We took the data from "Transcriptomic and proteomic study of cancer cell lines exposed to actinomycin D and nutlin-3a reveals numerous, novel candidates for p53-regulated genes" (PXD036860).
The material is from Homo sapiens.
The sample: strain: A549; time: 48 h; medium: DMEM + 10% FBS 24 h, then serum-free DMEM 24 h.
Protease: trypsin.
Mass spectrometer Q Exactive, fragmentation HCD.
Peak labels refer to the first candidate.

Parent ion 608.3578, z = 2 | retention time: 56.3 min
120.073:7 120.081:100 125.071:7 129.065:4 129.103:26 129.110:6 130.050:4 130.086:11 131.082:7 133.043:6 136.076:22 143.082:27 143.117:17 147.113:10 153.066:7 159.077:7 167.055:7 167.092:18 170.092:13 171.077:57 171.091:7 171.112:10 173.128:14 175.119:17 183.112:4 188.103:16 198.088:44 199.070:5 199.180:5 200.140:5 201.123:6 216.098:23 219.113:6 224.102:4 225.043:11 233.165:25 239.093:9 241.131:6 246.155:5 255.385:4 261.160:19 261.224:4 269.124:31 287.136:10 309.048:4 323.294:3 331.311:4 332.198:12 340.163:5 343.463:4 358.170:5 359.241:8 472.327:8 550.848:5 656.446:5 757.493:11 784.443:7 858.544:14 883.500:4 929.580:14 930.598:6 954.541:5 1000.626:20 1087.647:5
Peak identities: 175.119 = y1, 246.155 = y2, 359.241 = y3, 472.327 = y4, 656.446 = y6, 757.493 = y7, 858.544 = y8, 929.580 = y9, 1000.626 = y10, 1087.647 = y11, 129.065 = b1, 216.098 = b2, 287.136 = b3, 358.170 = b4, 198.088 = b2-H2O, 269.124 = b3-H2O, 340.163 = b4-H2O, 188.103 = a2
Rank 1: [Carbamidomethyl]-ASAATTAILIAR, fairly confident
Modified residues: carbamidomethylation on the N-terminus; Mass error: +2.3 ppm; Matched intensity: 31%; Bonds covered: 10 of 11; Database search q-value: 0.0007; Source protein: Glia-derived nexin (SERPINE2, P07093); Location: 354-365; Measured neutral mass: 1214.701 Da; Order not fixed by the main ion series: A7-I8